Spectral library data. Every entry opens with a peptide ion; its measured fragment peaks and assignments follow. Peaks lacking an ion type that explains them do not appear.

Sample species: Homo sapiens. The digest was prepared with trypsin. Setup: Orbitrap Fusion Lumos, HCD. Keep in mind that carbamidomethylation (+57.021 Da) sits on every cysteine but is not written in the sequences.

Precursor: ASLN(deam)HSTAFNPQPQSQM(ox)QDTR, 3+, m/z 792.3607
175.1181 → 8 (y(1))
276.1654 → 42 (y(2))
387.1859 → 6 (b(4))
441.2094 → 4 (internal QPQS)
453.2096 → 4 (internal SLN(deam)H)
496.2478 → 4 (a(5))
519.2509 → 3 (y(4))
521.7473 → 5 (y(9)-CH4SO++)
524.2441 → 13 (b(5))
553.7467 → 11 (y(9)++)
602.2852 → 5 (y(5)-CH4SO)
611.2760 → 5 (b(6))
694.3107 → 10 (b(7)-H2O)
712.3273 → 5 (b(7))
765.3460 → 10 (b(8)-H2O)
783.3610 → 13 (b(8))
794.3460 → 6 (y(6))
817.3776 → 19 (y(7)-CH4SO)
881.3743 → 15 (y(7))
930.4281 → 12 (b(9))
1009.4334 → 8 (y(8))
1026.4600 → 14 (b(10)-H2O)
1042.4873 → 100 (y(9)-CH4SO)
1044.4729 → 46 (b(10))
1106.4857 → 66 (y(9))
1269.5757 → 7 (b(12))
Estimated probability: 0.90

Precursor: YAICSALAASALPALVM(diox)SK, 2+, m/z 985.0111
157.1333 → 3 (internal AI-CO)
169.0968 → 10 (internal PA)
185.1281 → 4 (internal AI)
207.1126 → 15 (a(2))
213.1594 → 3 (internal LV)
216.1338 → 3 (y(2)-H2O)
234.1447 → 10 (y(2))
235.1073 → 32 (b(2))
248.0693 → 6 (internal CS)
254.1497 → 5 (internal SAL-H2O)
263.1060 → 4 (internal VM(diox))
272.1603 → 5 (internal SAL)
274.1216 → 7 (internal IC)
282.1809 → 20 (internal ALP)
301.0965 → 16 (internal CSA-H2O)
301.1512 → 3 (internal AASA)
319.1068 → 21 (internal CSA)
343.1973 → 6 (internal SALA)
345.1594 → 4 (internal AIC)
348.1918 → 11 (b(3))
361.1544 → 3 (internal ICS)
369.2129 → 3 (internal SALP)
376.1900 → 3 (internal LVM(diox))
381.2497 → 10 (internal PALV)
397.1750 → 35 (y(3))
432.1915 → 10 (internal AICS)
496.2436 → 25 (y(4))
544.2803 → 8 (internal PALVM(diox))
609.3283 → 18 (y(5))
631.3122 → 3 (internal PALVM(diox)S)
648.2800 → 3 (b(6)-H2O)
666.2923 → 8 (b(6))
680.3665 → 6 (y(6))
759.4059 → 6 (y(7)-H2O)
777.4175 → 100 (y(7))
850.4095 → 2 (b(8))
890.5016 → 15 (y(8))
961.5385 → 6 (y(9))
1048.5697 → 18 (y(10))
1119.6071 → 17 (y(11))
1190.6459 → 19 (y(12))
1303.7319 → 6 (y(13))
1461.7931 → 4 (y(15))
Estimated probability: 0.90